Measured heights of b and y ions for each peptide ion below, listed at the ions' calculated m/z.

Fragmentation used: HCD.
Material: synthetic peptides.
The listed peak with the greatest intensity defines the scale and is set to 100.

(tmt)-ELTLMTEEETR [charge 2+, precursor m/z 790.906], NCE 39
```text
{175.119, 88} (y1)
{276.167, 100} (y2)
{359.213, 86} (b1)
{405.209, 26} (y3)
{472.297, 39} (b2)
{534.252, 26} (y4)
{573.345, 58} (b3)
{663.294, 6} (y5)
{686.429, 55} (b4)
{764.342, 12} (y6)
{817.469, 41} (b5)
{895.383, 22} (y7)
{918.517, 14} (b6)
{1008.467, 13} (y8)
{1047.559, 11} (b7)
{1109.514, 23} (y9)
{1176.602, 11} (b8)
{1222.598, 17} (y10)
{1305.645, 8} (b9)
{1406.692, 8} (b10)
```

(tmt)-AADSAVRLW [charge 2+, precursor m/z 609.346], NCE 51
```text
{205.097, 15} (y1)
{301.207, 26} (b1)
{318.181, 5} (y2)
{372.244, 17} (b2)
{474.282, 4} (y3)
{487.271, 100} (b3)
{574.303, 84} (b4)
{645.341, 48} (b5)
{731.420, 14} (y6)
{744.409, 8} (b6)
{846.447, 1} (y7)
```

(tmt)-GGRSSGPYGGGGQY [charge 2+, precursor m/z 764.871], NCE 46
```text
{182.081, 100} (y1)
{287.192, 31} (b1)
{310.140, 12} (y2)
{344.213, 35} (b2)
{367.161, 4} (y3)
{414.730, 38} (b7(2+))
{496.262, 19} (b8(2+))
{500.314, 19} (b3)
{524.772, 25} (b9(2+))
{538.226, 8} (y6)
{553.283, 31} (b10(2+))
{581.794, 33} (b11(2+))
{587.346, 6} (b4)
{593.268, 2} (y12(2+))
{610.305, 27} (b12(2+))
{674.378, 8} (b5)
{731.400, 15} (b6)
{798.342, 10} (y8)
{828.453, 6} (b7)
{855.363, 4} (y9)
{991.516, 6} (b8)
{1048.537, 6} (b9)
{1105.559, 4} (b10)
{1219.602, 6} (b12)
```

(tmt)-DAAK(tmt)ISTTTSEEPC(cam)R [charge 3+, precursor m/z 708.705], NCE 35
```text
{175.119, 42} (y1)
{335.150, 3} (y2)
{345.197, 40} (b1)
{416.234, 14} (b2)
{422.768, 47} (b4(2+))
{432.202, 100} (y3)
{479.310, 34} (b5(2+))
{487.271, 10} (b3)
{522.826, 25} (b6(2+))
{561.245, 25} (y4)
{573.350, 15} (b7(2+))
{623.874, 14} (b8(2+))
{674.398, 13} (b9(2+))
{690.288, 4} (y5)
{717.914, 13} (b10(2+))
{777.320, 7} (y6)
{782.435, 28} (b11(2+))
{819.422, 3} (y12(2+))
{844.529, 2} (b4)
{846.956, 39} (b12(2+))
{854.940, 4} (y13(2+))
{878.367, 6} (y7)
{890.459, 15} (y14(2+))
{975.498, 9} (b14(2+))
{979.415, 6} (y8)
{1080.463, 6} (y9)
{1167.495, 13} (y10)
{1280.579, 5} (y11)
```

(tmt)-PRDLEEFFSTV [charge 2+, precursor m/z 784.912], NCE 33
```text
{118.086, 5} (y1)
{219.134, 48} (y2)
{306.166, 11} (y3)
{420.742, 16} (b5(2+))
{485.264, 69} (b6(2+))
{558.798, 100} (b7(2+))
{598.351, 32} (b3)
{632.332, 88} (b8(2+))
{675.848, 80} (b9(2+))
{711.435, 4} (b4)
{726.372, 25} (b10(2+))
{840.478, 11} (b5)
{969.520, 28} (b6)
{1116.589, 33} (b7)
{1263.657, 20} (b8)
{1350.689, 12} (b9)
```

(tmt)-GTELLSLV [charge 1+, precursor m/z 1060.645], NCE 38
```text
{287.192, 8} (b1)
{388.239, 15} (b2)
{517.282, 100} (b3)
{630.366, 70} (b4)
{743.450, 34} (b5)
{830.482, 23} (b6)
{943.566, 3} (b7)
```